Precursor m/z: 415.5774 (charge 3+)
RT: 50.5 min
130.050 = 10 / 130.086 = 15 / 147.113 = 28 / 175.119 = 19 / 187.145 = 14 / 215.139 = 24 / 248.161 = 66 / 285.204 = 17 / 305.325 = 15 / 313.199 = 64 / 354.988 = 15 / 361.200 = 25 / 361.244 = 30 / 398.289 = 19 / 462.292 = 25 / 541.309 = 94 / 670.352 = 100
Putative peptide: (+57.02)-RVLDELTLTK (medium, 70%) / anything else (very low, 30%)
Interpreted peaks: 147.113 -> y1+; 248.161 -> y2+; 361.244 -> y3+; 462.292 -> y4+; 313.199 -> b2+; 541.309 -> b4+; 670.352 -> b5+; 130.086 -> y1-NH3+; 285.204 -> a2+; 398.289 -> a3+; 187.145 -> int(LT-CO); 215.139 -> int(LT)

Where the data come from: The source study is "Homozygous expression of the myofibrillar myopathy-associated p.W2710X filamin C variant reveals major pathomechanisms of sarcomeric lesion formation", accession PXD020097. The sample derives from Mus musculus. Conditions of this sample: material: soleus muscle fiber sarcoplasm, laser-microdissected; extract: tryptic digest. For digestion, trypsin was used. Instrument for these spectra: Q Exactive.